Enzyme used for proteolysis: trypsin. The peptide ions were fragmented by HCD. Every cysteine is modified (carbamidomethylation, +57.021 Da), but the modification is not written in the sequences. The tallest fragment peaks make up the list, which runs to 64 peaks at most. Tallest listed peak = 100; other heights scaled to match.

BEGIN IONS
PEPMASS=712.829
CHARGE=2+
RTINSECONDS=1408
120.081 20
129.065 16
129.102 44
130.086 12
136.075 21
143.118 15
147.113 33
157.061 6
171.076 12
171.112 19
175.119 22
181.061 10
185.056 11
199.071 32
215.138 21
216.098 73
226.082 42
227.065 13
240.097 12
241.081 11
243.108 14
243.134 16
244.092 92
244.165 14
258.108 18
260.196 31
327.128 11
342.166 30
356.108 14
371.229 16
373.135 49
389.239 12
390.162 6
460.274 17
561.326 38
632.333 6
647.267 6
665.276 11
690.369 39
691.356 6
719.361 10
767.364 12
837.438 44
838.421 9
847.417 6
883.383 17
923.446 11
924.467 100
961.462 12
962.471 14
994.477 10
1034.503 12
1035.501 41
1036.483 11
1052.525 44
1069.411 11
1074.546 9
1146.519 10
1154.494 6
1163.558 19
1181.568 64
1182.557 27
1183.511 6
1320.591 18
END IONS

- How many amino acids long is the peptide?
  12 amino acid residues.

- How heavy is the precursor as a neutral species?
  Mass (neutral) 1423.643 Da, computed as (m/z − 1.00728) × 2.

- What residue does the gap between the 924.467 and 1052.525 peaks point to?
  Observed 128.058, residue mass 128.059, matched to glutamine (Q).

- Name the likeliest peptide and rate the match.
  NEEQSFETAEIK
Assignment confidence: 0.99

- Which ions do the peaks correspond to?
  147.11 = y1, 260.20 = y2, 389.24 = y3, 460.27 = y4, 561.33 = y5, 690.37 = y6, 837.44 = y7, 924.47 = y8, 1052.53 = y9, 1181.57 = y10, 244.09 = b2, 373.14 = b3, 129.10 = y1-H2O, 130.09 = y1-NH3, 371.23 = y3-H2O, 1035.50 = y9-NH3, 1163.56 = y10-H2O, 226.08 = b2-H2O, 227.07 = b2-NH3, 356.11 = b3-NH3, 216.10 = a2, 215.14 = int EI-CO, 240.10 = int EQ-H2O, 243.13 = int EI, 258.11 = int EQ, 120.08 = imm(F)

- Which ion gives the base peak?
  At m/z 924.467 the ion is y8, which denotes the last 8 residues (SFETAEIK), charge 1+.

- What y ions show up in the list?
  y1, y2, y3, y4, y5, y6, y7, y8, y9 and y10.

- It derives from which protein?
  Centrosomal protein of 135 kDa (CEP135, A0A2B4S2C6), residues 767 to 778.